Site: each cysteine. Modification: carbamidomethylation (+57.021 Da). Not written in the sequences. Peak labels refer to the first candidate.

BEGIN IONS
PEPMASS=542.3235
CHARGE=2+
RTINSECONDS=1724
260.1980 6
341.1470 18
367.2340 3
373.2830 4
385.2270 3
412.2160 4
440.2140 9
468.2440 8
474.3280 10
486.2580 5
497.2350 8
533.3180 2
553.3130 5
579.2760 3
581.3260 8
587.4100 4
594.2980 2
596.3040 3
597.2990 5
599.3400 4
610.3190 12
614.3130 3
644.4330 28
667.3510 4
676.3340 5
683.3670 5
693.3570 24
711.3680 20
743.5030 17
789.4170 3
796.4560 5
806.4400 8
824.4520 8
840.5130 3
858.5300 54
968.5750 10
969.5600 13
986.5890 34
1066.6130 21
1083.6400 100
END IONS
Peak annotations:
260.1980 y2 +LK
373.2830 y3 +I
474.3280 y4 +T
587.4100 y5 +L
644.4330 y6 +G
743.5030 y7 +V
858.5300 y8 +D
986.5890 y9 +Q
341.1470 b3 +PQD
440.2140 b4 +V
497.2350 b5 +G
610.3190 b6 +L
711.3680 b7 +T
824.4520 b8 +I
840.5130 y8-H2O
968.5750 y9-H2O
969.5600 y9-NH3
693.3570 b7-H2O
806.4400 b8-H2O
412.2160 a4
796.4560 a8
533.3180 precursor-H2O 2+
1083.6400 precursor
Plausible peptides:
1. PQDVGLTILK (prob. 0.99)
Elemental formula: C49H86N12O15
Mass error: -1.0 ppm
Intensity explained: 82%
Bond coverage: 8 of 9
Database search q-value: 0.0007
Protein: Heat shock 70 kDa protein 12A (Hspa12a, Q8K0U4)
Location: 507-516
Taxon: Mus musculus
Precursor neutral mass: 1082.632 Da
Order not shown by the fragments: L9-K10

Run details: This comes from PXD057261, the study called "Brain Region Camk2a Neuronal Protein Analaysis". Species sampled: Mus musculus. Sample conditions: extract: BONCAT-labelled protein enrichment (DBCO beads). Cleaved with trypsin. MS/MS acquired on timsTOF Pro.